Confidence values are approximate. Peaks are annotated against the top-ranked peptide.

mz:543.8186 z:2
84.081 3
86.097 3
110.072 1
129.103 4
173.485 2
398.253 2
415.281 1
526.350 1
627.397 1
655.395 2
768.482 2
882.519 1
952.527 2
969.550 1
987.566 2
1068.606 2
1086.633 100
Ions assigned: b3 = 398.253 | b4 = 526.350 | b5 = 655.395 | b6 = 768.482 | b7 = 882.519 | b8 = 969.550 | b8-NH3 = 952.527 | a5 = 627.397 | p = 1086.633 | Imm-K-NH3 = 84.081 | Imm-L/I = 86.097
Match: RLQKELNSV [90%]
Modified residues: none
Molecular formula: C46H83N15O15
Monoisotopic mass: 1085.6193 Da
Cleavages seen: 6 of 8
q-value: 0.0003
From protein: Homeobox protein cut-like 2 (CUX2, O14529)
Organism: Homo sapiens

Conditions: Organism: Homo sapiens. Sample details: run type: fraction series; strain: SK-N-MC expressing HLA-A*02:01; material: cells; health: Ewing sarcoma; treatment: untreated; extract: HLA class I peptides (bb7.2 immunoprecipitation); fraction: 3. Digestion enzyme: none used. Acquisition instrument: Orbitrap Fusion.